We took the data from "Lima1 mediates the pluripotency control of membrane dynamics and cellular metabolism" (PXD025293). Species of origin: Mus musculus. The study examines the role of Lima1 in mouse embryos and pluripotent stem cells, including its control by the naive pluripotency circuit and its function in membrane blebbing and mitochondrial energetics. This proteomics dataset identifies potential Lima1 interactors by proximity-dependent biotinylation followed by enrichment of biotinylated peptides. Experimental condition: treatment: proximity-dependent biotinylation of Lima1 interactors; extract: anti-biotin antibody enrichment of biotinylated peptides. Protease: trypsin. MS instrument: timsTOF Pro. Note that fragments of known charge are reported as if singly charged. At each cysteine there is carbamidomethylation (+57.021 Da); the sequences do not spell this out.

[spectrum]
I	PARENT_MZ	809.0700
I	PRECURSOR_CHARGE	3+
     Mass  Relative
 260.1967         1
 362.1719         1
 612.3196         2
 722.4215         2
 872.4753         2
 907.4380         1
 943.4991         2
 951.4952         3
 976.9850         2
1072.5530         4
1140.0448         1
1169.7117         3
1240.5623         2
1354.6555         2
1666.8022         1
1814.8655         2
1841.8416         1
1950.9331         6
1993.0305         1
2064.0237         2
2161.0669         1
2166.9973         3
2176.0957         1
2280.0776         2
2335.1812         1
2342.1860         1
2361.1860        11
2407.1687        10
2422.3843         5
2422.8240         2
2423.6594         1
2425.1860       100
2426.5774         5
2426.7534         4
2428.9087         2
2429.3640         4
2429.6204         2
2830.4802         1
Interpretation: M(ox)TLLHFLAELCENDHPEVLK 0.99
Precursor mass error: +2.6 ppm
Matched intensity: 66%
Cleavages seen: 12 of 19
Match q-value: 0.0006
Protein match: Protein diaphanous homolog 1 (Diaph1, O08808)
Location: 1000-1019
Organism: Mus musculus
Measured neutral mass: 2424.188 Da
Stretches of unproven order: M1-L3, C11-E12, N13-D14, H15-V18
Peak annotations: 260.1967 = y2, 722.4215 = y6, 951.4952 = y8, 1240.5623 = y10, 1666.8022 = y14, 907.4380 = y15(2+), 1950.9331 = y16, 2064.0237 = y17, 362.1719 = b3, 612.3196 = b5, 872.4753 = b7, 943.4991 = b8, 1072.5530 = b9, 1140.0448 = b19(2+), 2425.1860 = precursor